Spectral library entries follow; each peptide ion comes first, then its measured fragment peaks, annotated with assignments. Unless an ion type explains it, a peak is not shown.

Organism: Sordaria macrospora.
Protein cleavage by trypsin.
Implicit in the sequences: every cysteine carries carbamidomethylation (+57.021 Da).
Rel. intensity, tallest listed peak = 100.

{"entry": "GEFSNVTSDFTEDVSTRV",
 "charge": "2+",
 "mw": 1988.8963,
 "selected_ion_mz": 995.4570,
 "ions": [[159.077, 2, "a2"], [186.124, 3, "internal NV-CO"], [187.072, 8, "b2"], [202.082, 7, "internal SN"], [214.119, 2, "internal NV"], [235.108, 5, "internal FS"], [274.187, 3, "y2"], [301.149, 4, "internal SNV"], [331.139, 2, "internal FSN-H2O"], [334.140, 9, "b3"], [349.150, 7, "internal FSN"], [375.237, 4, "y3"], [421.171, 3, "b4"], [448.220, 4, "internal FSNV"], [462.266, 31, "y4"], [517.204, 4, "b5-H2O"], [518.192, 8, "b5-NH3"], [535.215, 3, "b5"], [561.336, 23, "y5"], [606.289, 3, "a6"], [616.273, 3, "b6-H2O"], [617.258, 16, "b6-NH3"], [634.283, 13, "b6"], [676.364, 15, "y6"], [718.310, 5, "b7-NH3"], [735.324, 4, "b7"], [805.406, 13, "y7"], [906.453, 23, "y8"], [1053.520, 26, "y9"], [1168.546, 21, "y10"], [1237.572, 2, "y11-H2O"], [1238.565, 3, "y11-NH3"], [1255.580, 49, "y11"], [1338.613, 7, "y12-H2O"], [1356.629, 100, "y12"], [1438.683, 2, "y13-NH3"], [1455.691, 16, "y13"], [1656.769, 2, "y15"]]}
Est. probability: 0.99